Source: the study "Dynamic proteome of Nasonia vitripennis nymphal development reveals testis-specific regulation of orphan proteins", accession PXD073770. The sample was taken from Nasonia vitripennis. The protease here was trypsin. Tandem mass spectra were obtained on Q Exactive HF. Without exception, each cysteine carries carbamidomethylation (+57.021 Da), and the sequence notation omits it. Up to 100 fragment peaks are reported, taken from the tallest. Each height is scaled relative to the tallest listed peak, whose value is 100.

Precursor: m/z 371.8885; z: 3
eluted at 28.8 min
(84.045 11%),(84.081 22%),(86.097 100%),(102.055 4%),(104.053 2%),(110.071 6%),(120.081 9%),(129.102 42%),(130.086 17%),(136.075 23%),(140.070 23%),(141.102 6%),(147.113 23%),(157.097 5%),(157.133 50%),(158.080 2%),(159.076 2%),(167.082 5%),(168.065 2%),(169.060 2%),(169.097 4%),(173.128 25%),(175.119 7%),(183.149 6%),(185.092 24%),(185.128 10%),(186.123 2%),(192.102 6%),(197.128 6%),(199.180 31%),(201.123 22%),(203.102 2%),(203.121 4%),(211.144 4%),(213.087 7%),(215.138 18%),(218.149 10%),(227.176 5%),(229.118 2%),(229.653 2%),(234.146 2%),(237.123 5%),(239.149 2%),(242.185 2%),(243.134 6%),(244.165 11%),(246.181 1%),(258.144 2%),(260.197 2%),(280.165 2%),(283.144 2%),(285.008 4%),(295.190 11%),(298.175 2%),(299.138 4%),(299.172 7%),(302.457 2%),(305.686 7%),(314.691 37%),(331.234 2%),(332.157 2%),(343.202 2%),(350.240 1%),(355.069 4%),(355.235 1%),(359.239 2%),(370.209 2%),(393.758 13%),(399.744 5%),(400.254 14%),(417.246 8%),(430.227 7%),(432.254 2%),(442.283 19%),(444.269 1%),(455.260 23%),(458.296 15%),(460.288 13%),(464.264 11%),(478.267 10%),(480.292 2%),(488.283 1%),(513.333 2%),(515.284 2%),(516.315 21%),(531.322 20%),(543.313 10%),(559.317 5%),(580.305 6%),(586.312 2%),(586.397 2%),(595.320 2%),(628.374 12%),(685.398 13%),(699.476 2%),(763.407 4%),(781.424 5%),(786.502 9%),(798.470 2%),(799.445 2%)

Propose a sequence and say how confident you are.
1) ETPSLKPTLK: 0.99

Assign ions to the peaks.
[(86.097, "imm(L/I)"), (129.102, "y1-H2O"), (147.113, "y1"), (84.081, "imm(K-NH3)"), (442.283, "y8++"), (130.086, "y1-NH3"), (458.296, "y4"), (393.758, "y7++"), (295.190, "y8+++"), (84.045, "imm(E-H2O)"), (786.502, "y7"), (213.087, "b2-H2O"), (102.055, "a1"), (229.653, "y4++"), (260.197, "y2"), (586.397, "y5"), (242.185, "y2-H2O"), (280.165, "PSL-H2O internal"), (203.102, "a2"), (699.476, "y6"), (298.175, "PSL internal"), (350.240, "y6++")]